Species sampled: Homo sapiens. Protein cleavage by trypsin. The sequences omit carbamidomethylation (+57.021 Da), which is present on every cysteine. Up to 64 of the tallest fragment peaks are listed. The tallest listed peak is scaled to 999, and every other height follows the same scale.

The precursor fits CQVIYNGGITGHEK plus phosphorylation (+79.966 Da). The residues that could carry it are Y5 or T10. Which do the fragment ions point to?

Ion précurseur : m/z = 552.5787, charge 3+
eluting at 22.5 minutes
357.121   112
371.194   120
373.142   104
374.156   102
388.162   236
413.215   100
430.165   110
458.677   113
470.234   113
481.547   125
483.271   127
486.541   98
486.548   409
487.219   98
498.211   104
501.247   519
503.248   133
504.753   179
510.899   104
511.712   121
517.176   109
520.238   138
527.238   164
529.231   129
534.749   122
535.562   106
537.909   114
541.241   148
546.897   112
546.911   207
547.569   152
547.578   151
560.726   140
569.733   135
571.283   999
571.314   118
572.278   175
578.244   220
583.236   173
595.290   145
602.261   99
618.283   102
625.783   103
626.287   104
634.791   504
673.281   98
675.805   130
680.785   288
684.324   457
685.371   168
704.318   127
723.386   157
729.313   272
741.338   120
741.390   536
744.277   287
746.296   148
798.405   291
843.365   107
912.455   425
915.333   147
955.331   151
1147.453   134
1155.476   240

Y5 is the site: CQVIY[+79.9663]NGGITGHEK. Localization to Y5 is in line with y5 at 571.283, y7 at 741.390 and y9 at 912.455; localization to T10 is not.

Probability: 0.99
Ion assignments: 357.12 is internal IY[+79.9663] | 371.19 is y7++ | 388.16 is b3 | 413.22 is y3 | 470.23 is y4 | 501.25 is b4 | 546.91 is precursor-NH3+++ | 569.73 is y10-NH3++ | 571.28 is y5 | 578.24 is y10++ | 625.78 is y11-H2O++ | 626.29 is y11-H2O++ iso1 | 634.79 is y11++ | 675.81 is y12-NH3++ | 684.32 is y12++ | 723.39 is y7-H2O | 741.39 is y7 | 744.28 is b5 | 746.30 is b13-H2O++ | 798.41 is y8 | 912.46 is y9 | 915.33 is b7 | 955.33 is b8-NH3 | 1155.48 is y10